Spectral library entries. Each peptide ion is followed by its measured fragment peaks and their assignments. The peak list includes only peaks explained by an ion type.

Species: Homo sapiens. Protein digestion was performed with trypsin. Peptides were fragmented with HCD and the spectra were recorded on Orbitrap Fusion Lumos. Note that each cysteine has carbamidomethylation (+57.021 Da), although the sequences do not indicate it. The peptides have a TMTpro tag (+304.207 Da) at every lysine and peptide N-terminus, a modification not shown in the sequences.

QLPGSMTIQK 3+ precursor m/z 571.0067
155.0814 3 internal PG
224.1026 10 internal PGS-18
226.1633 3 y1^2
242.1132 9 internal PGS
281.6794 10 y2-17^2
290.1928 4 y2^2
305.2141 8 tag ion
433.2731 37 b1
451.3199 49 y1
518.3621 8 a2
546.3569 100 b2
561.3678 9 y2-18
562.3521 29 y2-17
579.3784 69 y2
692.4625 19 y3
700.4312 18 b4
759.4690 4 a5
769.4523 18 b5-18
787.4631 37 b5
793.5100 10 y4
890.5092 3 a6
918.5034 13 b6
1001.5400 25 b7-18
1019.5501 13 b7
Posterior probability: 99%